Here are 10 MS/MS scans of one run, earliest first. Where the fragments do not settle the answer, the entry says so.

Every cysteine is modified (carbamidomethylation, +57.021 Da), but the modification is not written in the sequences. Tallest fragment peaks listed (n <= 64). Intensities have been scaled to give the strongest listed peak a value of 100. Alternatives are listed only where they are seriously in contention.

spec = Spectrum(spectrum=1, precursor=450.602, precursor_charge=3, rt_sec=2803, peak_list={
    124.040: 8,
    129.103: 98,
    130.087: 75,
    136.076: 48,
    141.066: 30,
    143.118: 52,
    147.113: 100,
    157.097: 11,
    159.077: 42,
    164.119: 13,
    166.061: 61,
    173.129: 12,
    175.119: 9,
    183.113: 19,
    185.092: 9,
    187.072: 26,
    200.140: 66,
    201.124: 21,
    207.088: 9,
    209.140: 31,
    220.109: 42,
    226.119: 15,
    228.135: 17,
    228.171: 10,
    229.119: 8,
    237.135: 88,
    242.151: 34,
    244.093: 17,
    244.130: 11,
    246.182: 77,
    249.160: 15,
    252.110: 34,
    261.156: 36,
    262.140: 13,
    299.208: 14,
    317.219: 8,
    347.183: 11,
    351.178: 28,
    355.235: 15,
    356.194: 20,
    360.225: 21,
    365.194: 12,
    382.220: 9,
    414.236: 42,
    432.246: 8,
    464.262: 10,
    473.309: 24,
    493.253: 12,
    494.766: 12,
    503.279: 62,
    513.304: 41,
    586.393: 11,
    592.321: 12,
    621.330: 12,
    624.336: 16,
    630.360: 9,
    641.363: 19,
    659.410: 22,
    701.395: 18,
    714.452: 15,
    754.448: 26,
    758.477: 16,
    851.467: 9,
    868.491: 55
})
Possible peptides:
1) VHNLQVGK(me)VDVK, likely
2) VHNLQVGKVD(me)VK, unlikely
From protein: Autotransporter domain-containing protein (HMPREF0397_1414, D5RDX9) | Taxon: Fusobacterium nucleatum
Explained peaks for the first candidate:
  147.11 y1
  246.18 y2
  659.41 y6
  758.48 y7
  237.14 b2
  351.18 b3
  464.26 b4
  592.32 b5
  129.10 y1-H2O
  130.09 y1-NH3
  228.17 y2-H2O
  209.14 a2
  299.21 VGK(me) internal
  356.19 NLQ internal
  365.19 HNL internal
  414.24 GK(me)VD internal
  493.25 HNLQ internal

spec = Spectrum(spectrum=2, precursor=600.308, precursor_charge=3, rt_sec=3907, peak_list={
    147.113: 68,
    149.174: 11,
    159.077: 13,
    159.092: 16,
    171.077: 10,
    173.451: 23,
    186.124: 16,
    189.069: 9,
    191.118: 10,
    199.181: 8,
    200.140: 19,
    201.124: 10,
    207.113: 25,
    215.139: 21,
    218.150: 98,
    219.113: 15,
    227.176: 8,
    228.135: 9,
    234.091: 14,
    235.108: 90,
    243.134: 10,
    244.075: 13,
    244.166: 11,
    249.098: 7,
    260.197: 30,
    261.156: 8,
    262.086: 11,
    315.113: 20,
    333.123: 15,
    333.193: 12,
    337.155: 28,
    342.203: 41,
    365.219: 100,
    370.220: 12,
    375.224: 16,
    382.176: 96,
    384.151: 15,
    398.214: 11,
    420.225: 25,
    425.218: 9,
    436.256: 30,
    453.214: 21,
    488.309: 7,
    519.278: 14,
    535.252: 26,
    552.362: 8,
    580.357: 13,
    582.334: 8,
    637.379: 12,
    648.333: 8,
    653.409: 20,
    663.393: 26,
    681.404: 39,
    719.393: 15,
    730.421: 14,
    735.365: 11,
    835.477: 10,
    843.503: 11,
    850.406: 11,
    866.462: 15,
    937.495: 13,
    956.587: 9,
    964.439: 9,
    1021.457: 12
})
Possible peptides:
1) VGGRPLTPGNDSLN(deam)SWK, confident
Bond coverage: 11 of 16 | From protein: Outer membrane autotransporter barrel domain protein (HMPREF0397_0489, D5RBA4) | Taxon: Fusobacterium nucleatum
Explained peaks:
  147.11 y1
  333.19 y2
  420.23 y3
  535.25 y4
  648.33 y5
  735.37 y6
  964.44 y8
  1021.46 y9
  370.22 b4
  580.36 b6
  681.40 b7
  835.48 b9
  663.39 b7-H2O
  186.12 a3
  552.36 a6
  653.41 a7
  384.15 PGND internal
  159.09 imm W

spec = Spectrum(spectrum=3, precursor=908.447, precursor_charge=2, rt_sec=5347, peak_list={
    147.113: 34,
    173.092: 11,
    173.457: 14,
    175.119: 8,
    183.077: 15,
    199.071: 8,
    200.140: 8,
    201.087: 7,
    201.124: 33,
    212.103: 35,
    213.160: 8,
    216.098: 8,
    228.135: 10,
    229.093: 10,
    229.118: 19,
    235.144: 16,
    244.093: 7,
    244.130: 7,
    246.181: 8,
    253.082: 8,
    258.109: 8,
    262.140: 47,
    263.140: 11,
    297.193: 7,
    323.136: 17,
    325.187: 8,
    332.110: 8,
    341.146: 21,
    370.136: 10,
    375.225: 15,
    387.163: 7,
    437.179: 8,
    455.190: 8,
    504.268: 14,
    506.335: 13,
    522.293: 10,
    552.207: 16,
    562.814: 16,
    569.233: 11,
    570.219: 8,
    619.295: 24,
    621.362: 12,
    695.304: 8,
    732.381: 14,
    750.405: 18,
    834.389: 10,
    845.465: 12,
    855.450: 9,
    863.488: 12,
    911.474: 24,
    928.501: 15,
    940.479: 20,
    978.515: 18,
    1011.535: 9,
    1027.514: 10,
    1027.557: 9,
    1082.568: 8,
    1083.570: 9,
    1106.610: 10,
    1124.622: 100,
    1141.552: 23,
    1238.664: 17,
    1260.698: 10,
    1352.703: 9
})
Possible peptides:
1) VYSPN(deam)INSPSAYFEVK, likely
2) VYSPNINSPSAYFEVK selected as M+1, unlikely
From protein: DNA-directed DNA polymerase (dnaE, D5RAV6) | Taxon: Fusobacterium nucleatum
Explained peaks for the first candidate:
  147.11 y1
  246.18 y2
  375.23 y3
  522.29 y4
  940.48 y8
  1027.51 y9
  1141.55 y10
  263.14 b2
  235.14 a2

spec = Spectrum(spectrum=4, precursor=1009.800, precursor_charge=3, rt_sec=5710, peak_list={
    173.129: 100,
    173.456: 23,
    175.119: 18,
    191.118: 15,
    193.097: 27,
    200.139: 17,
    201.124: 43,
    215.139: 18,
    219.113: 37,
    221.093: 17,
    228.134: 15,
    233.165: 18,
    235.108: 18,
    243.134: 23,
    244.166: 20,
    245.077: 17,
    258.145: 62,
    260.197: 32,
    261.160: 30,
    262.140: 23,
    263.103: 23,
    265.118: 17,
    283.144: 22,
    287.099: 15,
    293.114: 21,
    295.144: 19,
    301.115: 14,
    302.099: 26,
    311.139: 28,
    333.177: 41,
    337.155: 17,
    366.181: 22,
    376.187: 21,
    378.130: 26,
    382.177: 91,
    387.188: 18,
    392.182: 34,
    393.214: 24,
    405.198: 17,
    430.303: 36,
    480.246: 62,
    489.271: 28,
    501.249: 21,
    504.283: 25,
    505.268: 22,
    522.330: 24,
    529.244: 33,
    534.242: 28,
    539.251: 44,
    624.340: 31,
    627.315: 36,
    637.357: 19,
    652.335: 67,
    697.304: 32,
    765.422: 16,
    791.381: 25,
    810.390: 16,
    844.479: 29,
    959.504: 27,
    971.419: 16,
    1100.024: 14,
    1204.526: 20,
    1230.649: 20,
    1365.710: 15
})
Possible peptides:
1) SIGYYEN(deam)GNLEYEENYKDGELDGLIK selected as M+1, likely
2) SIGYYENGNLEYEEN(deam)YKDGELDGLIK selected as M+1, unlikely
From protein: MORN repeat protein (HMPREF0397_0588, D5RBK3) | Taxon: Fusobacterium nucleatum
Explained peaks for the first candidate:
  260.20 y2
  430.30 y4
  844.48 y8
  959.50 y9
  1100.02 y19²⁺
  201.12 b2
  258.15 b3
  173.13 a2

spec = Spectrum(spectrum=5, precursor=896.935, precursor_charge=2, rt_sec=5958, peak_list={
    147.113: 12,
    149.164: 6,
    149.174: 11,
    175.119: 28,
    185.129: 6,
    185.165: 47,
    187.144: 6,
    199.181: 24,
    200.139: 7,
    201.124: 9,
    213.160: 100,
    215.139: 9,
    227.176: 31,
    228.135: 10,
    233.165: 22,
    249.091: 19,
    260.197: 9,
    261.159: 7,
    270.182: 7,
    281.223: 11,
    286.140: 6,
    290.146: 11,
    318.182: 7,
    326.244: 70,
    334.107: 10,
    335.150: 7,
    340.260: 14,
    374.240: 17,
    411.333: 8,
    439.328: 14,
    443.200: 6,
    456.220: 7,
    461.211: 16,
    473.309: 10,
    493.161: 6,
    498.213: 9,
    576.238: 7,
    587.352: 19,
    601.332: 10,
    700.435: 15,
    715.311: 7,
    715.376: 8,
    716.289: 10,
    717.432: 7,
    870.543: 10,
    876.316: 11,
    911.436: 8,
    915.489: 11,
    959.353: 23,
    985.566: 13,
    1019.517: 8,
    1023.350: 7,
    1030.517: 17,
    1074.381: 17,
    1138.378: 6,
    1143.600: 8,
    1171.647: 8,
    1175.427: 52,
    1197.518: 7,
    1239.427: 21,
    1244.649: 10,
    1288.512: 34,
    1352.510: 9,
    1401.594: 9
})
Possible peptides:
1) M(ox)TEDQWDAVINVNLK selected as M+1, confident
Bond coverage: 11 of 14 | From protein: 3-oxoacyl-[acyl-carrier-protein] reductase (fabG, D5RE93) | Taxon: Fusobacterium nucleatum
Explained peaks:
  147.11 y1
  260.20 y2
  374.24 y3
  473.31 y4
  587.35 y5
  700.44 y6
  870.54 y8
  985.57 y9
  1171.65 y10
  249.09 b2
  493.16 b4
  1401.59 b12-NH3

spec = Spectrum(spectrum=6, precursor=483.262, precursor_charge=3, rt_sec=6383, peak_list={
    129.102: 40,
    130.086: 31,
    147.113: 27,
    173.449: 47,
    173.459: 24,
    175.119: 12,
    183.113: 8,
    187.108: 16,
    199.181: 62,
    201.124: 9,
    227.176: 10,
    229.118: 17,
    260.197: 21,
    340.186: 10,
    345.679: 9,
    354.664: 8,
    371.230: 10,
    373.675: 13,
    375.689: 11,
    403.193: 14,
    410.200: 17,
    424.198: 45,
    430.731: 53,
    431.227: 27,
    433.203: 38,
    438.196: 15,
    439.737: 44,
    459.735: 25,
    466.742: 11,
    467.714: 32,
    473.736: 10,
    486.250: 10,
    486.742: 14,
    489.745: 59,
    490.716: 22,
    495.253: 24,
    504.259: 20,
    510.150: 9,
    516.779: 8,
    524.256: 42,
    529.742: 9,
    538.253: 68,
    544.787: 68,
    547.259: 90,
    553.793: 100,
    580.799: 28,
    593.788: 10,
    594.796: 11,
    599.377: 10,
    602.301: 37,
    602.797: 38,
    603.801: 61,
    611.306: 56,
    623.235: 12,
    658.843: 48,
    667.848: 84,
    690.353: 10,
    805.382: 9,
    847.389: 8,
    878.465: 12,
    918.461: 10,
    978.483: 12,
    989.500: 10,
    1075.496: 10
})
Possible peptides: unidentified

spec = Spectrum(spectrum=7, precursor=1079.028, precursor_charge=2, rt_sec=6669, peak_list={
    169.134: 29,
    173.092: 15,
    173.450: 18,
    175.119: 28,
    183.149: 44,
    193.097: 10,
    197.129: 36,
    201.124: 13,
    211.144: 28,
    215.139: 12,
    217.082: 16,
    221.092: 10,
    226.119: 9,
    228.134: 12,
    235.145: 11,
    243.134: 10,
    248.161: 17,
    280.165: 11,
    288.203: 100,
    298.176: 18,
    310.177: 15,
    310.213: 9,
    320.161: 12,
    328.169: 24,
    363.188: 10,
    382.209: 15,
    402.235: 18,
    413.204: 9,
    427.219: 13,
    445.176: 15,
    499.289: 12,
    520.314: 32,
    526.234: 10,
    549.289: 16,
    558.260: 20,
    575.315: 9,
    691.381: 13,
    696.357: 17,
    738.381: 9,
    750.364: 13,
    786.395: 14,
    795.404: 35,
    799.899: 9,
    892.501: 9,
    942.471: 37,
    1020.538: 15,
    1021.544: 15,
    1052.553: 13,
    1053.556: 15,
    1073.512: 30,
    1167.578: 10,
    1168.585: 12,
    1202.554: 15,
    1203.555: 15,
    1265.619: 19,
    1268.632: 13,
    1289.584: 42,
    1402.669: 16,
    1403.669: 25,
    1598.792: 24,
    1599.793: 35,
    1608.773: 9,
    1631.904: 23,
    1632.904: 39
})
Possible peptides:
1) MPVSEFSIGMGPQVFSVDTK selected as M+1, probable
Bond coverage: 7 of 19 | From protein: Putative zinc metalloprotease FN1322 (FN1322, P58819) | Taxon: Fusobacterium nucleatum
Explained peaks:
  248.16 y2
  363.19 y3
  549.29 y5
  696.36 y6
  1020.54 y9
  1265.62 y12
  328.17 b3
  526.23 b5-H2O
  1021.54 y9 iso1

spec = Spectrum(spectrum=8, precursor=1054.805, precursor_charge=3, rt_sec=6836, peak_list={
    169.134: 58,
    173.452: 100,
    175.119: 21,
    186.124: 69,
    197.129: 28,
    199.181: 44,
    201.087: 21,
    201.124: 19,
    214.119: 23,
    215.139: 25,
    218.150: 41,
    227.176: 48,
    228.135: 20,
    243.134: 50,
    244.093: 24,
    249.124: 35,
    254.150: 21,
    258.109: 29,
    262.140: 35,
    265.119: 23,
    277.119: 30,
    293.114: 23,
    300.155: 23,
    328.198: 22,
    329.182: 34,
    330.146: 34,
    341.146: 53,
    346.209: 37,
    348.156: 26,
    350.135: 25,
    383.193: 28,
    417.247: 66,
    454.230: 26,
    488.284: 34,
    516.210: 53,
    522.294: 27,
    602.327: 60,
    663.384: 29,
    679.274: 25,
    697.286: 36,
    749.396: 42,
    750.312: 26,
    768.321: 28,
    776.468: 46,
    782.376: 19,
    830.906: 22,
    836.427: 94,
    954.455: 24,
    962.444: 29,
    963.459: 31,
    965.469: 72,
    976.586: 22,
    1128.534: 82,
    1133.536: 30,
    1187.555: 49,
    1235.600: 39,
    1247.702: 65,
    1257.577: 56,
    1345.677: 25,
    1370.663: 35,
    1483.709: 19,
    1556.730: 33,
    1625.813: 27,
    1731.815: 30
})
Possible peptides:
1) EFAADYAYTM(ox)DGGPVGELEYESFNAAQAK selected as M+2, confident
Bond coverage: 16 of 28 | From protein: Peptidase T (pepT, D5RBK8) | Taxon: Fusobacterium nucleatum
Explained peaks:
  218.15 y2
  346.21 y3
  417.25 y4
  488.28 y5
  602.33 y6
  749.40 y7
  836.43 y8
  965.47 y9
  1128.53 y10
  1257.58 y11
  1370.66 y12
  1556.73 y14
  277.12 b2
  348.16 b3
  697.29 b6
  768.32 b7
  201.12 y2-NH3
  328.20 y3-H2O
  329.18 y3-NH3
  330.15 b3-H2O
  516.21 b5-H2O
  679.27 b6-H2O
  750.31 b7-H2O
  249.12 a2
  169.13 PV-CO internal
  197.13 PV internal
  215.14 EL-CO internal
  243.13 EL internal
  254.15 GPV internal
  258.11 AAD internal
  265.12 YT internal
  293.11 EY internal
  300.16 GEL internal
  350.14 ADY internal
  383.19 PVGE internal

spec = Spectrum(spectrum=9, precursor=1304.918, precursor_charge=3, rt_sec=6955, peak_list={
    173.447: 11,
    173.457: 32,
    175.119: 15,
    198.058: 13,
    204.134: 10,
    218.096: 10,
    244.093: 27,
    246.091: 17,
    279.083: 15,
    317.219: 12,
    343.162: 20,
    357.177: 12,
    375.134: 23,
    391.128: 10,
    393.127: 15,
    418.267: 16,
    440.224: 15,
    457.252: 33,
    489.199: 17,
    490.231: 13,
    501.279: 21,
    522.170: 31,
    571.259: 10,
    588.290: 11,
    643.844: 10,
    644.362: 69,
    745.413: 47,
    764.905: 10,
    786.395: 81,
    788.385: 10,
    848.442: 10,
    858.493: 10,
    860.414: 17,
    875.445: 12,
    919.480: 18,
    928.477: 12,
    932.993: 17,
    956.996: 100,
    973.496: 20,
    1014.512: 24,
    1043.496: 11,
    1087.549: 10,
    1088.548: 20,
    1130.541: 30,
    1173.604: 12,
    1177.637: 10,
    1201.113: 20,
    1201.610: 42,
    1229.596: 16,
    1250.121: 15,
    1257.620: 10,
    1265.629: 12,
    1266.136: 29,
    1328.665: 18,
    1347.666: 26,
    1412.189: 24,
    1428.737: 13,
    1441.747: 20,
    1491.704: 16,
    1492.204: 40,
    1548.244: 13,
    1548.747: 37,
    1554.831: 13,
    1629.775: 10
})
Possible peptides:
1) M(ox)MNEMYLCEYEGGLFN(deam)GGAAQLERPNAFLMPQGR selected as M+1, likely
2) MM(ox)NEMYLCEYEGGLFNGGAAQLERPNAFLMPQGR selected as M+2, unlikely
From protein: Beta-eliminating lyase (tnaA, D5RF17) | Taxon: Fusobacterium nucleatum
Explained peaks for the first candidate:
  175.12 y1
  457.25 y4
  588.29 y5
  848.44 y7
  919.48 y8
  643.84 y11²⁺
  764.91 y13²⁺
  928.48 y17²⁺
  957.00 y18²⁺
  1014.51 y19²⁺
  1201.61 y23²⁺
  1266.14 y24²⁺
  1347.67 y25²⁺
  1412.19 y26²⁺
  1492.20 y27²⁺
  1548.75 y28²⁺
  279.08 b2
  393.13 b3
  522.17 b4
  440.22 y4-NH3
  571.26 y5-NH3
  1257.62 y24-NH3²⁺
  218.10 MN-CO internal
  244.09 NE internal
  246.09 MN internal
  357.18 EGGL internal
  375.13 MNE internal

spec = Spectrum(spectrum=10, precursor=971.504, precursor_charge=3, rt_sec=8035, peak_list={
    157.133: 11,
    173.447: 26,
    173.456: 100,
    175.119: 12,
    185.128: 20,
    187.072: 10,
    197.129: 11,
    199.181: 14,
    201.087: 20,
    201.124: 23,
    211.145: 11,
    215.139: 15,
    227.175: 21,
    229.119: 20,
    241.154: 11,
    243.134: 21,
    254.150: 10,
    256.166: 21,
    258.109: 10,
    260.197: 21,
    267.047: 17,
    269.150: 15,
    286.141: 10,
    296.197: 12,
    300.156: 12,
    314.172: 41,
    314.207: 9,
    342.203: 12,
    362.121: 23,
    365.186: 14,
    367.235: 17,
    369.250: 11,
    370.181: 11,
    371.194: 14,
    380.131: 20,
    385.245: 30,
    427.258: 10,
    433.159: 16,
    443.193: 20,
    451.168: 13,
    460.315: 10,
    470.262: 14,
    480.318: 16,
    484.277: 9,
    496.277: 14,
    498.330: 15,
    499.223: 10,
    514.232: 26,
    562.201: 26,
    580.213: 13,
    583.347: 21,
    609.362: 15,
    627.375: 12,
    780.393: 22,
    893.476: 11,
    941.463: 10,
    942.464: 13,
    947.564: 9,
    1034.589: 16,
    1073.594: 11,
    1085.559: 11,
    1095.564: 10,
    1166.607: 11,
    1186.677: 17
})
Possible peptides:
1) IAALEEGEAGIAMSSGM(ox)GAISSTLWTVLK selected as M+3, possible
2) IAALEEGEAGIAM(ox)SSGMGAISSTLWTVLK selected as M+3, possible
From protein: L-methionine gamma-lyase (FN1419, Q8RDT4) | Taxon: Fusobacterium nucleatum
Explained peaks for the first candidate:
  260.20 y2
  460.32 y4
  947.56 y8
  1034.59 y9
  185.13 b2
  256.17 b3
  369.25 b4
  941.46 b10
  157.13 a2
  942.46 b10 iso1

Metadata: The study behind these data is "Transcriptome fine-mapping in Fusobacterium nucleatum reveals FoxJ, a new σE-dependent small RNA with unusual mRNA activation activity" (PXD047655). The sample material stems from Fusobacterium nucleatum subsp. nucleatum ATCC 23726. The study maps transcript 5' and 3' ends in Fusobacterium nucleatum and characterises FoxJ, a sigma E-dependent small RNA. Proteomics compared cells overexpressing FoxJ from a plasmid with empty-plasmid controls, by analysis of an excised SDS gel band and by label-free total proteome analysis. enzyme=trypsin. Instrument = Orbitrap Fusion; fragmentation = HCD.